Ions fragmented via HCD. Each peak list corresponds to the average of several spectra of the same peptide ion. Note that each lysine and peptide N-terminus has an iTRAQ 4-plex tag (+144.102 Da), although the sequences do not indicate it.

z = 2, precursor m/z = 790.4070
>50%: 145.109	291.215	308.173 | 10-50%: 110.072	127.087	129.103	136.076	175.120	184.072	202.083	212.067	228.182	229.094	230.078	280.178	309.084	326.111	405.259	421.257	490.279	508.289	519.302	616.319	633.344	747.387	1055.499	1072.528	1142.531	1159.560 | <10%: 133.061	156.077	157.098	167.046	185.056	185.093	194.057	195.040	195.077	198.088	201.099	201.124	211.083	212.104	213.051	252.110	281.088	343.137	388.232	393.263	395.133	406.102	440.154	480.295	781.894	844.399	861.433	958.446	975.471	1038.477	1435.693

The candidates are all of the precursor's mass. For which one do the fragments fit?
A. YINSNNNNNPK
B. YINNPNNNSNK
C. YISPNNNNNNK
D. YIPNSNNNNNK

C, i.e. YISPNNNNNNK. Count the b and y ions that match: 5 for A, 5 for B, 12 for C and 9 for D.

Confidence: very strong, 99%
Assigned peaks: 136.076 is Imm-Y; 145.109 is cleaved tag; 157.098 is internal-SP-CO; 185.093 is internal-SP; 201.099 is internal-NN-CO; 201.124 is internal-IS; 212.104 is internal-PN; 229.094 is internal-NN; 280.178 is a(1); 291.215 is y(1); 308.173 is b(1); 343.137 is internal-NNN; 388.232 is y(2)-NH3; 393.263 is a(2); 405.259 is y(2); 421.257 is b(2); 480.295 is a(3); 490.279 is b(3)-H2O; 508.289 is b(3); 519.302 is y(3); 616.319 is y(4)-NH3; 633.344 is y(4); 747.387 is y(5); 781.894 is precursor-NH3(2+); 844.399 is y(6)-NH3; 861.433 is y(6); 958.446 is y(7)-NH3; 975.471 is y(7); 1055.499 is y(8)-NH3; 1072.528 is y(8); 1142.531 is y(9)-NH3; 1159.560 is y(9)